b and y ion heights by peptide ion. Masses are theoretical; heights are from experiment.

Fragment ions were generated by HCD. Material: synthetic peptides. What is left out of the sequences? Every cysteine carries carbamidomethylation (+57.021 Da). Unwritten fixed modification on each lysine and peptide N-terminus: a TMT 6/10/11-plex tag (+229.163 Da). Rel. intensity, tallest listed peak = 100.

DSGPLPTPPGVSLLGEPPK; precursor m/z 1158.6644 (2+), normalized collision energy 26
[345.197, 9] [b1]
[376.276, 9] [y1]
[432.229, 3] [b2]
[473.328, 4] [y2]
[489.251, 4] [b3]
[570.381, 100] [y3]
[699.387, 31] [b5]
[710.424, 6] [y12^2]
[756.445, 10] [y5]
[809.474, 2] [y14^2]
[869.529, 5] [y6]
[897.488, 40] [b7]
[914.543, 2] [y16^2]
[943.053, 3] [y17^2]
[982.613, 2] [y7]
[986.569, 3] [y18^2]
[1069.646, 6] [y8]
[1168.714, 1] [y9]
[1247.683, 4] [b11]
[1322.788, 1] [y11]
[1419.841, 14] [y12]
[1447.799, 1] [b13]
[1560.883, 2] [b14]
[1617.941, 5] [y14]
[1746.948, 8] [b16]

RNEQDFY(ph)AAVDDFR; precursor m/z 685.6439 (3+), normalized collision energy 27
[175.119, 7] [y1]
[250.661, 2] [b2^2]
[315.182, 4] [b3^2]
[322.187, 87] [y2]
[379.211, 4] [b4^2]
[436.725, 57] [b5^2]
[510.259, 8] [b6^2]
[552.241, 3] [y4]
[631.774, 14] [b7^2]
[651.310, 4] [y5]
[667.292, 11] [b8^2]
[702.811, 11] [b9^2]
[722.347, 6] [y6]
[752.345, 8] [b10^2]
[793.384, 7] [y7]
[809.859, 16] [b11^2]
[867.372, 100] [b12^2]
[872.442, 2] [b5]
[940.906, 3] [b13^2]
[1036.414, 3] [y8]
[1183.482, 12] [y9]

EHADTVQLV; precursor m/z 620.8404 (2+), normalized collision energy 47
[118.086, 7] [y1]
[231.170, 6] [y2]
[341.672, 100] [b4^2]
[359.213, 35] [b1]
[392.195, 18] [b5^2]
[496.272, 53] [b2]
[567.309, 15] [b3]
[682.336, 50] [b4]
[783.383, 15] [b5]
[882.468, 2] [y8]

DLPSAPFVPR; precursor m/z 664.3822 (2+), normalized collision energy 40
[175.119, 25] [y1]
[272.172, 24] [y2]
[345.197, 100] [b1]
[371.240, 4] [y3]
[458.281, 30] [b2]
[518.309, 3] [y4]
[555.334, 3] [b3]
[615.361, 14] [y5]
[642.366, 12] [b4]
[686.398, 7] [y6]
[713.403, 48] [b5]
[773.430, 5] [y7]
[810.456, 4] [b6]
[870.483, 36] [y8]
[957.524, 15] [b7]
[983.567, 44] [y9]
[1056.593, 4] [b8]